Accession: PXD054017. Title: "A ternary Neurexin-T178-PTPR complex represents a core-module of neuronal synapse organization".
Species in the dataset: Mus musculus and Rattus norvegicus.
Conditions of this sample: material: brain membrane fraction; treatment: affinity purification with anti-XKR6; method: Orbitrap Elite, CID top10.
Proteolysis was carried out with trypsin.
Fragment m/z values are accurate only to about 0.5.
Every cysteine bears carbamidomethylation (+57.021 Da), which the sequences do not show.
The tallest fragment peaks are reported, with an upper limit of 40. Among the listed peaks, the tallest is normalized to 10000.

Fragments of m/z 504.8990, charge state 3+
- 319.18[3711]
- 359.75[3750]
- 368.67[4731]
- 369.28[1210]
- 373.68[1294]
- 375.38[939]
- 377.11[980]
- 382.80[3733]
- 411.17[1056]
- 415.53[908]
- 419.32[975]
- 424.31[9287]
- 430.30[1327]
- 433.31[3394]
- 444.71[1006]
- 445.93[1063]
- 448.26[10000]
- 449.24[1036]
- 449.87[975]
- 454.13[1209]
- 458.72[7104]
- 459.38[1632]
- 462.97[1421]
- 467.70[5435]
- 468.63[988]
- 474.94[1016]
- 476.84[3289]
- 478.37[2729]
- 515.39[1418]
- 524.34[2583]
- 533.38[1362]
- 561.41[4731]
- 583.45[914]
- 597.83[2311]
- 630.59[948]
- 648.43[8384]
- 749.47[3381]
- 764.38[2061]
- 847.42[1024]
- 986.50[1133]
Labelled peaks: y3 at 319.18; y4 at 448.26; y5 at 561.41; y6 at 648.43; y7 at 749.47; y7++ at 375.38; b3 at 377.11; b6 at 764.38; b6++ at 382.80; b7++ at 433.31; b8++ at 476.84; b9++ at 533.38; b10++ at 597.83; y4-H2O at 430.30; b7-H2O at 847.42; b7-H2O++ at 424.31; b9-H2O++ at 524.34; b6-H2O++ or y10-H2O+++ at 373.68; y4 iso1 at 449.24
Peptide: [Gln->pyro-Glu]-QQHHSYTSLESRG (prob. 99%)
Mods: cyclisation to pyroglutamate on the N-terminus
Formula: C63H93N21O23
Calculated monoisotopic mass: 1511.6753 Da
Mass error: -0.1 ppm
Share of listed intensity explained: 61%
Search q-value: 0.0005
Protein: Protein lin-7 homolog B (Lin7b, O88951)
Protein positions: 195-207
Taxon: Mus musculus
Precursor neutral mass: 1511.675 Da
Residues the ladder does not order: Q1-H3, H4-Y6, S11-G13